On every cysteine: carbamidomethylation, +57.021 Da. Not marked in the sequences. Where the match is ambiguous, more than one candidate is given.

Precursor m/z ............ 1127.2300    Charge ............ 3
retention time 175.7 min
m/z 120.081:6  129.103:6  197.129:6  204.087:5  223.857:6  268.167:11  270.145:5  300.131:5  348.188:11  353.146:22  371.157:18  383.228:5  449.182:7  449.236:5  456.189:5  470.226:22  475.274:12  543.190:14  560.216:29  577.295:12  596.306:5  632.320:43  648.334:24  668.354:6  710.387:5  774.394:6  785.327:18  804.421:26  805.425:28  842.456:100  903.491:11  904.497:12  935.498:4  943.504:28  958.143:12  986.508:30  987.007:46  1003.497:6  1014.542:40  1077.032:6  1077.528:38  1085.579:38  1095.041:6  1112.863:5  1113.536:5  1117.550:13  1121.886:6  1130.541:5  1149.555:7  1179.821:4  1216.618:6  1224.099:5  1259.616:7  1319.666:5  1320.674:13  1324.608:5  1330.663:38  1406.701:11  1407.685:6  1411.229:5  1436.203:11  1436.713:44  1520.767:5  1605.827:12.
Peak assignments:
y6 632.32
y8 842.46
y9 943.50
y10 1014.54
y11 1085.58
y12 1216.62
y13 1330.66
b5 560.22
b7 785.33
b5-NH3 543.19
internal-ATP 270.15
internal-NGQ 300.13
internal-ATPI 383.23
Putative peptide: MENGQPQPDNVLSTGPTGLINMAATPIPAMSAR
Certainty: good
Other possibilities: none
Modifications: none; Calculated mass: 3378.6370 Da; Mass error: +9.2 ppm; Cleavages seen: 9 of 32; Protein's organism: Homo sapiens; Order not shown by the fragments: M1-Q5, P6-Q7, P8-I20, P26-I27, P28-R33

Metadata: Species: Homo sapiens. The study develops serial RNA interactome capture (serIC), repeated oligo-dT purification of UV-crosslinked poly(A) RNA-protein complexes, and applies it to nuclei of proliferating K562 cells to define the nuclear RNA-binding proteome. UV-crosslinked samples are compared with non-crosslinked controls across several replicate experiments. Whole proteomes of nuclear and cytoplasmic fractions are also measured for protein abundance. The sample: strain: K562; material: nuclear fraction; extract: total protein; method: nanoLC-MS/MS Q Exactive Plus, data-dependent. The sample was digested using trypsin. The experiment used HCD for fragmentation.